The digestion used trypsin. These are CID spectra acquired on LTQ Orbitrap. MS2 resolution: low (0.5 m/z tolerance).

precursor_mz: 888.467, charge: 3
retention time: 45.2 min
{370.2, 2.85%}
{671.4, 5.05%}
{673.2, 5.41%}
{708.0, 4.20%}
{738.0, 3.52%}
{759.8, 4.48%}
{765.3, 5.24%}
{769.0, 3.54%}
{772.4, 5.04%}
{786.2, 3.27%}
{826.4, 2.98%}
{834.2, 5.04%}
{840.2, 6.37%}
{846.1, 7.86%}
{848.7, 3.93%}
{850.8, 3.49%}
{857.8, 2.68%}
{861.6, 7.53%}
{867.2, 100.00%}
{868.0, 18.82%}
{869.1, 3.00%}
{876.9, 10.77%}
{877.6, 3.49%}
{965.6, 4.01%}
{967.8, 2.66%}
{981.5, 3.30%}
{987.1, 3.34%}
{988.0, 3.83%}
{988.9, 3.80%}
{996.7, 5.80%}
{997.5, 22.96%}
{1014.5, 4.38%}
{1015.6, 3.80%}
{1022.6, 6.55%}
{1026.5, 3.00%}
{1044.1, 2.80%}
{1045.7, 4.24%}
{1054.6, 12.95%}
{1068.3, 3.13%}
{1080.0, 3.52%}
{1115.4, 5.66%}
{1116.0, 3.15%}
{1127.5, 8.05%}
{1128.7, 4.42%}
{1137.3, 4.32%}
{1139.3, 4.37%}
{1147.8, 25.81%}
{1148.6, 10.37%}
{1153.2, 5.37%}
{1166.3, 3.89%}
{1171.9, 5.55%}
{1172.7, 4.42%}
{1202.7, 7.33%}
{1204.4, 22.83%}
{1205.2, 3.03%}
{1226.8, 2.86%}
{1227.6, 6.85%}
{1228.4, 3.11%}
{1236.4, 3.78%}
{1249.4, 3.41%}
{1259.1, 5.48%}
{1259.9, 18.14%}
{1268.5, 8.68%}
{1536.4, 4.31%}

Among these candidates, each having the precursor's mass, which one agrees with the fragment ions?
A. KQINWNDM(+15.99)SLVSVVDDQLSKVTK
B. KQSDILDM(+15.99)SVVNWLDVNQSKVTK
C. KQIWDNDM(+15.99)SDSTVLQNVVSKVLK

Best fit: C
Matched fragment ions of the b and y series: 7 for A, 4 for B and 21 for C.

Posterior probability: 99%
Fragment matches:
673.2  y6
772.4  y7
1014.5  y9
1127.5  y10
1226.8  y11
708.0  y13++
1054.6  y19++
1147.8  y20++
1204.4  y21++
1268.5  y22++
370.2  b3
671.4  b5
1249.4  b10
1536.4  b13
1202.7  b21++
1259.9  y22-NH3++
997.5  y9-NH3 or y18++
1128.7  y10 iso1